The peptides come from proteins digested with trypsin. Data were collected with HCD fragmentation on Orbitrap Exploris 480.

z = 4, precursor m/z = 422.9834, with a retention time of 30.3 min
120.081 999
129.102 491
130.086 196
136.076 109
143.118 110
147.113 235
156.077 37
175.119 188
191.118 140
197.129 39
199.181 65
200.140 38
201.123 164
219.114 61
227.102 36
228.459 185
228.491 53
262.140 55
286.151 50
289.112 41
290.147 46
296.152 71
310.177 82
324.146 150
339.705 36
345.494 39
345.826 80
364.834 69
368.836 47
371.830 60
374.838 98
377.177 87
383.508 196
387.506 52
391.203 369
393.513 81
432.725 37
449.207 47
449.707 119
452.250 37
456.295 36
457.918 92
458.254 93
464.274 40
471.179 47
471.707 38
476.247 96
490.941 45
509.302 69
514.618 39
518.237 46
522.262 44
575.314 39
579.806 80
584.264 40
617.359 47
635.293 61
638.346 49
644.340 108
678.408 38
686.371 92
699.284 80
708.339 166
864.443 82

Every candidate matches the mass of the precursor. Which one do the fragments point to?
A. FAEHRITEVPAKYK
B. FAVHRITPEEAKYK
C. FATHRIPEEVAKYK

Which one? B, FAVHRITPEEAKYK.

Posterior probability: 0.99
Identified fragments:
147.113	y1
310.177	y2
509.302	y4
638.346	y5
864.443	y7
432.725	y7 2+
686.371	y11 2+
457.918	y11 3+
490.941	y12 3+
514.618	y13 3+
219.114	b2
129.102	y1-H2O
130.086	y1-NH3
191.118	a2
464.274	AVHR internal
120.081	imm F
136.076	imm Y
458.254	y11 3+ M+1